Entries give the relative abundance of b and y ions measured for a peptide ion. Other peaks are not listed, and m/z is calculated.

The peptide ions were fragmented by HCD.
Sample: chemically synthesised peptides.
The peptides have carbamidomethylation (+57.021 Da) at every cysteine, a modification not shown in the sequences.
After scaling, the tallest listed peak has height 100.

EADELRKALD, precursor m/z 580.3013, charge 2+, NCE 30
[134.045,7] [y1]
[201.087,29] [b2]
[247.129,59] [y2]
[316.114,16] [b3]
[318.166,6] [y3]
[358.227,7] [y6²⁺]
[422.748,67] [y7²⁺]
[445.157,6] [b4]
[446.261,18] [y4]
[457.241,61] [b8²⁺]
[480.261,71] [y8²⁺]
[513.783,100] [b9²⁺]
[515.780,98] [y9²⁺]
[602.362,34] [y5]
[714.342,11] [b6]
[715.446,45] [y6]
[842.437,30] [b7]
[844.489,36] [y7]
[913.474,39] [b8]
[959.516,80] [y8]
[1030.553,12] [y9]

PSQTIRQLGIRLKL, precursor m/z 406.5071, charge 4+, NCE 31
[132.102,34] [y1]
[185.092,10] [b2]
[187.144,1] [y3²⁺]
[260.197,10] [y2]
[321.737,2] [y5²⁺]
[350.247,25] [y6²⁺]
[406.225,8] [b7²⁺]
[406.789,100] [y7²⁺]
[417.582,7] [b11³⁺]
[437.626,3] [y11³⁺]
[455.277,3] [b12³⁺]
[480.312,4] [y12³⁺]
[497.975,16] [b13³⁺]
[509.323,25] [y13³⁺]
[529.382,6] [y4]
[548.869,7] [y9²⁺]
[605.411,12] [y10²⁺]
[642.466,10] [y5]
[655.935,84] [y11²⁺]
[699.488,60] [y6]
[719.964,6] [y12²⁺]
[812.572,2] [y7]

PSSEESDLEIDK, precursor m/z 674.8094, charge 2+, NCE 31
[147.113,31] [y1]
[185.092,80] [b2]
[262.140,62] [y2]
[272.124,15] [b3]
[375.224,40] [y3]
[401.167,26] [b4]
[504.266,25] [y4]
[530.209,19] [b5]
[617.241,5] [b6]
[617.350,30] [y5]
[732.268,20] [b7]
[819.409,52] [y7]
[845.352,11] [b8]
[948.452,46] [y8]
[974.395,25] [b9]
[1077.495,24] [y9]
[1087.479,9] [b10]
[1164.527,89] [y10]
[1202.506,6] [b11]
[1251.559,100] [y11]

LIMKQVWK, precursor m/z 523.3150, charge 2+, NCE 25
[147.113,18] [y1]
[227.175,36] [b2]
[333.192,9] [y2]
[410.231,36] [y6²⁺]
[466.773,27] [y7²⁺]
[688.414,18] [y5]
[713.438,9] [b6]
[819.455,100] [y6]
[899.517,18] [b7]

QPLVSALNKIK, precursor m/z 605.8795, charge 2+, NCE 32
[147.113,28] [y1]
[226.119,15] [b2]
[260.197,20] [y2]
[339.203,9] [b3]
[387.248,3] [y7²⁺]
[388.292,8] [y3]
[436.782,9] [y8²⁺]
[493.324,6] [y9²⁺]
[502.335,12] [y4]
[532.827,2] [b10²⁺]
[541.850,8] [y10²⁺]
[615.419,13] [y5]
[686.456,22] [y6]
[773.488,100] [y7]
[872.556,26] [y8]
[985.640,22] [y9]

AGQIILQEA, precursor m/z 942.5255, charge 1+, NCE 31
[129.066,6] [b2]
[257.124,83] [b3]
[347.156,7] [y3]
[370.208,100] [b4]
[460.240,7] [y4]
[483.293,54] [b5]
[596.377,16] [b6]
[724.435,6] [b7]

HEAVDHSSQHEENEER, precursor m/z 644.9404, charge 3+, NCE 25
[267.109,50] [b2]
[552.241,25] [b5]
[691.290,50] [y11²⁺]
[815.330,25] [b14²⁺]
[833.856,100] [y14²⁺]
[898.378,50] [y15²⁺]

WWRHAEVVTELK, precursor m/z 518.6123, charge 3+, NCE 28
[147.113,75] [y1]
[260.197,100] [y2]
[333.667,18] [b4²⁺]
[369.185,30] [b5²⁺]
[389.239,4] [y3]
[433.706,76] [b6²⁺]
[483.241,84] [b7²⁺]
[490.287,33] [y4]
[529.267,7] [b3]
[532.775,43] [b8²⁺]
[583.299,37] [b9²⁺]
[589.356,51] [y5]
[591.336,47] [y10²⁺]
[647.820,87] [b10²⁺]
[666.326,25] [b4]
[684.375,95] [y11²⁺]
[688.424,47] [y6]
[704.362,36] [b11²⁺]
[737.363,6] [b5]
[817.467,27] [y7]
[866.406,14] [b6]
[888.504,14] [y8]
[965.474,10] [b7]
[1064.542,6] [b8]

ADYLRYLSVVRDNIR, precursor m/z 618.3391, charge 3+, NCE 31
[175.119,91] [y1]
[187.071,18] [b2]
[350.135,27] [b3]
[402.246,64] [y3]
[479.775,9] [y8²⁺]
[517.273,27] [y4]
[536.317,18] [y9²⁺]
[617.849,100] [y10²⁺]
[668.872,18] [b11²⁺]
[726.386,73] [b12²⁺]
[782.383,9] [b6]
[783.407,55] [b13²⁺]
[839.949,36] [b14²⁺]
[1081.568,18] [b9]

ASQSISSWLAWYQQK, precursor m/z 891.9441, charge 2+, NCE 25
[147.113,5] [y1]
[275.171,8] [y2]
[287.135,5] [b3]
[374.167,14] [b4]
[403.230,16] [y3]
[487.251,8] [b5]
[566.293,44] [y4]
[574.283,5] [b6]
[661.315,1] [b7]
[752.373,43] [y5]
[812.910,7] [y13²⁺]
[823.410,50] [y6]
[847.394,6] [b8]
[936.494,36] [y7]
[960.479,7] [b9]
[1031.516,7] [b10]
[1122.573,25] [y8]
[1209.605,32] [y9]
[1217.595,6] [b11]
[1296.637,100] [y10]
[1380.658,3] [b12]
[1409.721,14] [y11]
[1496.753,19] [y12]
[1508.717,2] [b13]
[1636.775,2] [b14]

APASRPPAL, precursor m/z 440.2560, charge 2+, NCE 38
[132.102,4] [y1]
[169.097,17] [b2]
[240.134,1] [b3]
[300.192,4] [y3]
[339.190,4] [b7²⁺]
[397.245,26] [y4]
[404.737,10] [y8²⁺]
[483.267,2] [b5]
[553.346,4] [y5]
[580.320,5] [b6]
[640.378,44] [y6]
[677.373,5] [b7]
[711.415,100] [y7]
[808.468,11] [y8]

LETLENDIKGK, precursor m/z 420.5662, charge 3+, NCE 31
[147.113,12] [y1]
[204.134,61] [y2]
[243.134,60] [b2]
[332.229,66] [y3]
[344.182,16] [b3]
[445.313,31] [y4]
[458.759,20] [y8²⁺]
[674.383,61] [y6]
[803.426,100] [y7]

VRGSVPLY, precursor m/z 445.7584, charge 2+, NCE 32
[182.081,35] [y1]
[256.177,2] [b2]
[295.165,3] [y2]
[298.679,10] [b6²⁺]
[392.218,4] [y3]
[400.230,6] [b4]
[499.299,100] [b5]
[596.352,3] [b6]
[709.436,34] [b7]

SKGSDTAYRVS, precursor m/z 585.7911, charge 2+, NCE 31
[216.134,39] [b2]
[273.156,4] [b3]
[360.188,4] [b4]
[361.219,3] [y3]
[475.215,10] [b5]
[483.736,10] [b9²⁺]
[524.283,7] [y4]
[533.270,11] [b10²⁺]
[542.275,21] [y10²⁺]
[576.262,2] [b6]
[595.320,8] [y5]
[647.299,2] [b7]
[696.367,19] [y6]
[811.394,11] [y7]
[898.427,12] [y8]
[955.448,100] [y9]
[966.464,1] [b9]